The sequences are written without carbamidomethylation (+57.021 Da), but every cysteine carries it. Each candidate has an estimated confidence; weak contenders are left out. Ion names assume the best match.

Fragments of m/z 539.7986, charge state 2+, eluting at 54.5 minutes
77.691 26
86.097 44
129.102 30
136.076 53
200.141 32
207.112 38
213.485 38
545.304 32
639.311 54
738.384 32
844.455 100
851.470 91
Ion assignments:
86.097: immonium L/I
200.141: a2+
639.311: y5+
738.384: y6+
851.470: y7+
Candidate: QVIVSTFER
Certainty: fairly confident
Formula: C48H79N13O15 | Theoretical neutral mass: 1077.5819 Da | Precursor error: +0.7 ppm | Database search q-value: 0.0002

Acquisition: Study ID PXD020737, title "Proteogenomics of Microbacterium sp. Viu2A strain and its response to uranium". Sample: Microbacterium sp. Recorded for this sample: strain: Viu2A. Proteolysis: trypsin. Measurements were performed with Q Exactive HF as the instrument.